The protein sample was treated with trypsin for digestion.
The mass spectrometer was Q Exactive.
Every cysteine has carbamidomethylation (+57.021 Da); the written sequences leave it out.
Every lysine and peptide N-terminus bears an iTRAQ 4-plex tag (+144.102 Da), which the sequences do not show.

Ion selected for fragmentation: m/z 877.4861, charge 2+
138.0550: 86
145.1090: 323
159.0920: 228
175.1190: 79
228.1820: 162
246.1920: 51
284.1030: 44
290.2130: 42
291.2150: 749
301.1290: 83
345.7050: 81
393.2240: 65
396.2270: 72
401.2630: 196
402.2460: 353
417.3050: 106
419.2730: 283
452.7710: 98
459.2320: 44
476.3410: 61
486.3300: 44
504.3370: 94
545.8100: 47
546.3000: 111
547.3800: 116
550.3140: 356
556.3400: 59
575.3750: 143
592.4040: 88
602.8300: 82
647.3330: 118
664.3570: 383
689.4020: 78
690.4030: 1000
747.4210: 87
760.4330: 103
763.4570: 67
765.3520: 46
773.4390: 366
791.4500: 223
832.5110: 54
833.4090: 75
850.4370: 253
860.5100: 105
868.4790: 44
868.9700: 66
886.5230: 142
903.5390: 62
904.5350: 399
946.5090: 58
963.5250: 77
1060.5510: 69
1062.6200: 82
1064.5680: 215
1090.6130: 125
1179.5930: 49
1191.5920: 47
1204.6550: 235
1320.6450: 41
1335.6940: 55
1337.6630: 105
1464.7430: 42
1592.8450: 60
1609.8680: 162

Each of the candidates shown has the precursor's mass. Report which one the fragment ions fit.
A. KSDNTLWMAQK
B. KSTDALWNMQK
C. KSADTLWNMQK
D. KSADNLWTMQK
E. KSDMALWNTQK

Option C: KSADTLWNMQK. Matched b and y ion counts: 6 for A, 18 for B, 22 for C, 13 for D and 6 for E.

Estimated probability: 99%
Interpreted peaks: 145.1090 is tag ion; 159.0920 is imm(W); 291.2150 is y1; 301.1290 is int. WN; 396.2270 is b5^2; 401.2630 is y2-H2O; 402.2460 is y2-NH3; 417.3050 is b1; 419.2730 is y2; 452.7710 is b6^2; 476.3410 is a2; 486.3300 is b2-H2O; 504.3370 is b2; 545.8100 is b7^2; 547.3800 is a3; 550.3140 is y3; 575.3750 is b3; 602.8300 is b8^2; 647.3330 is y4-NH3; 664.3570 is y4; 690.4030 is b4; 763.4570 is a5; 773.4390 is b5-H2O; 791.4500 is b5; 833.4090 is y5-NH3; 850.4370 is y5; 868.4790 is p-H2O^2; 868.9700 is p-NH3^2; 886.5230 is b6-H2O; 904.5350 is b6; 963.5250 is y6; 1062.6200 is a7; 1064.5680 is y7; 1090.6130 is b7; 1179.5930 is y8; 1204.6550 is b8; 1320.6450 is y10-NH3; 1335.6940 is b9; 1337.6630 is y10